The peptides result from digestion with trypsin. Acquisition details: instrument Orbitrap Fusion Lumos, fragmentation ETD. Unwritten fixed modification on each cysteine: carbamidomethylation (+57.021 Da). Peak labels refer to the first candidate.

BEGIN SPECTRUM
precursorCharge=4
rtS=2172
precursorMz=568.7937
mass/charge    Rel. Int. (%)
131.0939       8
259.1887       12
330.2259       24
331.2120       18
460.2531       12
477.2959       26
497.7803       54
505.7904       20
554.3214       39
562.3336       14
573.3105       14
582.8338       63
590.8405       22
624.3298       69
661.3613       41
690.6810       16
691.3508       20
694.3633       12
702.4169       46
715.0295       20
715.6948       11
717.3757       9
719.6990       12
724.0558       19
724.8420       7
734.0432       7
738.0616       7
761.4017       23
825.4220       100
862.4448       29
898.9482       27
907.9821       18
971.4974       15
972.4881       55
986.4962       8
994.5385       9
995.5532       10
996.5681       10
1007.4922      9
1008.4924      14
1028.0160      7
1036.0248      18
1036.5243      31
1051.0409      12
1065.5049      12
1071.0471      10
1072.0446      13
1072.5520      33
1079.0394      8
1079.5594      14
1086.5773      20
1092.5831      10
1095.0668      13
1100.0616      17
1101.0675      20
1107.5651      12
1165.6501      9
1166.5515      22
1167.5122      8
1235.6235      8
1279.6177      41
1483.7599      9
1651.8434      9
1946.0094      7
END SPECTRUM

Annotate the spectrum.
{"131.09": "z1", "259.19": "z2", "330.23": "z3", "477.30": "z4", "624.33": "z5", "994.54": "z8", "497.78": "z8 2+", "554.32": "z9 2+", "582.83": "z10 2+", "690.68": "z17 3+", "1079.04": "z18 2+", "719.70": "z18 3+", "702.42": "c6", "862.44": "c7", "1279.62": "c11", "825.42": "c14 2+", "898.95": "c15 2+", "972.49": "c16 2+", "1072.04": "c18 2+", "715.03": "c18 3+", "573.31": "c5-H"}

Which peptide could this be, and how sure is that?
1. VSEQLKCCSGILKEM[Oxidation]FAKK (confident, 98%)

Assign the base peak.
The peak at m/z 825.4220 is c14 2+: the first 14 residues (VSEQLKCCSGILKE), charge 2+.

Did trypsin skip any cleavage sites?
3 missed, following K6, K13 and K18.